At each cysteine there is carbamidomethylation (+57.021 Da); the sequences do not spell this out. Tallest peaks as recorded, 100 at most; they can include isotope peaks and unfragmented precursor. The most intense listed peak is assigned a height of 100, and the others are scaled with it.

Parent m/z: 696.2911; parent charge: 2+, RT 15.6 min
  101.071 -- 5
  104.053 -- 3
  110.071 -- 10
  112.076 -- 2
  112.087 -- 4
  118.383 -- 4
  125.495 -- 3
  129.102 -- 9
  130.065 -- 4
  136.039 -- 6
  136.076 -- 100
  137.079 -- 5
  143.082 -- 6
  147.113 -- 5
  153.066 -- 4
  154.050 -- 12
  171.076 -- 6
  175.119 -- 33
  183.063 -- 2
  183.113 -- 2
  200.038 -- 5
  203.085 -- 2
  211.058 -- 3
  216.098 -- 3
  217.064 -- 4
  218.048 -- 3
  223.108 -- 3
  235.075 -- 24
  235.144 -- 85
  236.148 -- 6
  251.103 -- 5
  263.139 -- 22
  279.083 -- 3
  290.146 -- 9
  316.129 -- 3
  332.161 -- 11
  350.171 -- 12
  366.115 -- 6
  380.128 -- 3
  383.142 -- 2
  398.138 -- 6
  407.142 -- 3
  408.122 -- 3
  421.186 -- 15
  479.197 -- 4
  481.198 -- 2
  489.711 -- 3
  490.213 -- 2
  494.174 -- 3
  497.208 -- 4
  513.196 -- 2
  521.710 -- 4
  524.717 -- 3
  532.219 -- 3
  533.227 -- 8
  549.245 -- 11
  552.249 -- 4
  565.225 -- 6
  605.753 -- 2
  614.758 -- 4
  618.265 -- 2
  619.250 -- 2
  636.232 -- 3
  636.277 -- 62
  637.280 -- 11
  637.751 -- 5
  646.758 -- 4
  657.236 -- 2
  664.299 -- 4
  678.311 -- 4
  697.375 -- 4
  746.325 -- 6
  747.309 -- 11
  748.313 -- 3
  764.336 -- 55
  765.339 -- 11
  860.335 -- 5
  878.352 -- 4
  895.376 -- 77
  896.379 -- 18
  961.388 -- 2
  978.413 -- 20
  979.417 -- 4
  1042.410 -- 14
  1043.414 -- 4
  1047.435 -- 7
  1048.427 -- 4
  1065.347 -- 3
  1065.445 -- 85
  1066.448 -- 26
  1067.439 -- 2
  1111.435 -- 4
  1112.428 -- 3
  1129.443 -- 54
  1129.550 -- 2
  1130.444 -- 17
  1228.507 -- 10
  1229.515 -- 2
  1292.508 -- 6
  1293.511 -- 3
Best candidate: VYSM(+15.99)MQSQMDR
Estimated confidence: very strong, 99%
Other candidates: none in contention
Molecular formula: C55H90N16O20S3 | Precursor mass error: -0.2 ppm | Neutral mass: 1390.568 Da
Marked peaks: 101.071 (immonium Q), 104.053 (immonium M), 112.087 (immonium R-NH3), 136.076 (immonium Y), 137.079 (immonium Y iso1), 175.119 (y1+), 216.098 (int. QS), 217.064 (int. SM(+15.99)-H2O), 223.108 (int. YS-CO), 235.075 (int. SM(+15.99)), 235.144 (a2+), 236.148 (a2+ iso1), 251.103 (int. YS), 263.139 (b2+), 279.083 (int. M(+15.99)M), 290.146 (y2+), 332.161 (b3-H2O+), 350.171 (b3+), 366.115 (int. SM(+15.99)M), 380.128 (int. YSM(+15.99)-H2O), 398.138 (int. YSM(+15.99)), 407.142 (int. M(+15.99)MQ), 421.186 (y3+), 479.197 (b4-H2O+), 489.711 (y8-CH4SO++), 490.213 (y8-CH4SO++ iso1), 494.174 (int. SM(+15.99)MQ), 497.208 (b4+), 513.196 (y8-NH3++), 521.710 (y8++), 532.219 (y4-NH3+), 533.227 (y9-CH4SO++), 549.245 (y4+), 565.225 (y9++), 614.758 (y10-CH4SO++), 618.265 (y5-H2O+), 619.250 (y5-NH3+), 636.277 (y5+), 637.280 (y5+ iso1), 637.751 (y10-H2O++), 646.758 (y10++), 746.325 (y6-H2O+), 747.309 (y6-NH3+), 748.313 (y6-NH3+ iso1), 764.336 (y6+), 765.339 (y6+ iso1), 878.352 (y7-NH3+), 895.376 (y7+), 896.379 (y7+ iso1), 978.413 (y8-CH4SO+), 979.417 (y8-CH4SO+ iso1), 1042.410 (y8+), 1043.414 (y8+ iso1), 1065.445 (y9-CH4SO+), 1066.448 (y9-CH4SO+ iso1), 1111.435 (y9-H2O+), 1129.443 (y9+), 1130.444 (y9+ iso1), 1228.507 (y10-CH4SO+), 1229.515 (y10-CH4SO+ iso1), 1292.508 (y10+), 1293.511 (y10+ iso1)

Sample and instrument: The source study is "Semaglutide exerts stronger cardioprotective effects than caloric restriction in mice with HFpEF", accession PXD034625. In terms of species, the sample is from Mus musculus. Aged female mice were fed a high-fat diet with angiotensin II infusion to model HFpEF, then treated with semaglutide, vehicle or pair feeding, and compared with chow controls. Left ventricle and plasma proteomes were measured. Proteins were cut into peptides with trypsin. Ion dissociation was performed by HCD.